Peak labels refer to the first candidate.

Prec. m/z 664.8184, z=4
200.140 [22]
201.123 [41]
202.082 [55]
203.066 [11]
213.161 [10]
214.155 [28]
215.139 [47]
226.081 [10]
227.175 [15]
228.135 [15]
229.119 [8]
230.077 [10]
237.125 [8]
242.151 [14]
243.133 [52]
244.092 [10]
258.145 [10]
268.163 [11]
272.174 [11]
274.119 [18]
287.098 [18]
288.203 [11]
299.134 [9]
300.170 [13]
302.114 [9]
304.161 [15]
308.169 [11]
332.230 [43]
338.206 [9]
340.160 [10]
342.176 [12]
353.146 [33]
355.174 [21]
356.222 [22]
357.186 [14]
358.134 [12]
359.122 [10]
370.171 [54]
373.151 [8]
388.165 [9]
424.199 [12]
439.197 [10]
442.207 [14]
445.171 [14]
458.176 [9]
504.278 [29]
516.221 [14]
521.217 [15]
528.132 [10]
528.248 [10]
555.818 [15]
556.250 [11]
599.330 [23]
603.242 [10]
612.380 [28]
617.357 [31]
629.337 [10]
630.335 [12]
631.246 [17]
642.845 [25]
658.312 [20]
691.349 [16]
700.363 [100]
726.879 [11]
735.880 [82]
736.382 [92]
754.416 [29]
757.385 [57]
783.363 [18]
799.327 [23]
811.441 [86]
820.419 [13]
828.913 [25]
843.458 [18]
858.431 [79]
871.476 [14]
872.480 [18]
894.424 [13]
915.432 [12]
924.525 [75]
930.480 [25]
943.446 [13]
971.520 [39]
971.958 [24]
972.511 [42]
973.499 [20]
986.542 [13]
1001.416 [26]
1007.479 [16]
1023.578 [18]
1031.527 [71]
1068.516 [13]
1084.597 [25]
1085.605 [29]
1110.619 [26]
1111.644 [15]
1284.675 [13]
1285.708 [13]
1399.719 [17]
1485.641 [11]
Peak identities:
m/z 332.230: y3+
m/z 504.278: y5+
m/z 617.357: y6+
m/z 754.416: y7+
m/z 811.441: y8+
m/z 924.525: y9+
m/z 1023.578: y10+
m/z 1110.619: y11+
m/z 555.818: y11++
m/z 599.330: y12++
m/z 1284.675: y13+
m/z 642.845: y13++
m/z 1399.719: y14+
m/z 700.363: y14++
m/z 735.880: y15++
m/z 828.913: y16++
m/z 943.446: y19++
m/z 971.958: y20++
m/z 1007.479: y21++
m/z 202.082: b2+
m/z 299.134: b3+
m/z 370.171: b4+
m/z 556.250: b5+
m/z 691.349: y14-H2O++
m/z 726.879: y15-H2O++
m/z 820.419: y16-NH3++
m/z 353.146: b4-NH3+
m/z 342.176: a4+
m/z 230.077: internal GGD
m/z 287.098: internal GGGD
m/z 308.169: internal LGH
m/z 355.174: internal PAW
m/z 373.151: internal DWA
m/z 442.207: internal PAWS
m/z 736.382: y15++ iso1
Leading candidate: SNPAWSAGGGDWADSSSVLGHLGDGKK, 99%
Mods: none
Calculated monoisotopic mass: 2655.2314 Da
Precursor error: +4.9 ppm
Intensity explained: 46%
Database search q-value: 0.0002
Protein: Trinucleotide repeat-containing gene 6C protein (TNRC6C, Q9HCJ0)

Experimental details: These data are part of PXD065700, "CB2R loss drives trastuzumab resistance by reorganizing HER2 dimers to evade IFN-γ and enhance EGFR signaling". The biological material was derived from Homo sapiens. The digest was prepared with trypsin. The measurements used Q Exactive as the mass spectrometer and HCD for fragmentation.